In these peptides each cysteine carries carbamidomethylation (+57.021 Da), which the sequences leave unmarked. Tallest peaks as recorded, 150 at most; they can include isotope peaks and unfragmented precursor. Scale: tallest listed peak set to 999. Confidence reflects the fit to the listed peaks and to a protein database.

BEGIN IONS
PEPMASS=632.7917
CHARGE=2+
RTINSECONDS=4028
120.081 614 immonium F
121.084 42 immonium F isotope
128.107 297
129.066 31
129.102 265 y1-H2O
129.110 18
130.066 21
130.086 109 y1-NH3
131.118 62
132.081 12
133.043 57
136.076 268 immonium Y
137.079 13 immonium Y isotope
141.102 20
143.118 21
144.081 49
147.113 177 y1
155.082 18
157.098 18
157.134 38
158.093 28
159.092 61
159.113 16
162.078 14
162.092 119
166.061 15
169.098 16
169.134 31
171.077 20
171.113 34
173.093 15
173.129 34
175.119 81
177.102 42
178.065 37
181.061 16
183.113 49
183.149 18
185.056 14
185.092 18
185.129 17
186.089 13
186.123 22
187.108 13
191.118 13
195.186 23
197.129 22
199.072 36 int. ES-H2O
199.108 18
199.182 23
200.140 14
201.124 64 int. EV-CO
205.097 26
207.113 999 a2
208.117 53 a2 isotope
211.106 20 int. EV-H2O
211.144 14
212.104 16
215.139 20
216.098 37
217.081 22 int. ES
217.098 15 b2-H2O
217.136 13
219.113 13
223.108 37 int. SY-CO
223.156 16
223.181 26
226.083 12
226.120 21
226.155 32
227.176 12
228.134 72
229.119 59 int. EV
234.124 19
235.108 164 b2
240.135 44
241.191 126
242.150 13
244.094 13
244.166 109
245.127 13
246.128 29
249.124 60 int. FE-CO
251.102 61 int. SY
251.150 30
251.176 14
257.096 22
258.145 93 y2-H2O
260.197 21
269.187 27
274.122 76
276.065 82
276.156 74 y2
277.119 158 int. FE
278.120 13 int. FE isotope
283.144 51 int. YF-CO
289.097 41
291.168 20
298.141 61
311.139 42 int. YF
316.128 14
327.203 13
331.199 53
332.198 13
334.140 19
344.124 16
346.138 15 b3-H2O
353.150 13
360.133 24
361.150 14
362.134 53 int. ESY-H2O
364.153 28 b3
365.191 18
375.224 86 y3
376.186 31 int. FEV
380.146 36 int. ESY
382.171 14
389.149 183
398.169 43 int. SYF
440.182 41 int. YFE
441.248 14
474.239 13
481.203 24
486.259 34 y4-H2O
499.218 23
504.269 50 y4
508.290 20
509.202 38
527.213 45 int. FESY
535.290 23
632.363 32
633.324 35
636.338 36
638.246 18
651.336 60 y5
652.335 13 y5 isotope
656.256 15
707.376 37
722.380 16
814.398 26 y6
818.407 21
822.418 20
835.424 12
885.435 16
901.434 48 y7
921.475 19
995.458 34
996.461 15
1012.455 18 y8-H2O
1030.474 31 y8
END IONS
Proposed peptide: SFESYFEVEK - very high, 99%
Theoretical neutral mass: 1263.5659 Da
Error: +2.3 ppm
Share of listed intensity explained: 54%
Backbone bonds with an ion: 8 of 9
Protein: Ankyrin repeat protein (TDE_2450, Q73JQ8)
Position in protein: 110-119
Taxon: Treponema denticola
Observed mass: 1263.569 Da
Residues the ladder does not order: S1-F2

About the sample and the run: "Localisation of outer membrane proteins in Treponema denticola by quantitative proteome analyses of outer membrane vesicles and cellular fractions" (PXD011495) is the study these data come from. Derived from Treponema denticola ATCC 35405. Label-free proteomics of Treponema denticola outer membrane vesicles and cellular fractions to localise outer membrane proteins and lipoproteins. Whole cell samples are compared with other fractions across replicates. The sample: strain: ATCC 35405. The digestion used trypsin. Mass spectrometer: Q Exactive. Fragmentation method: HCD.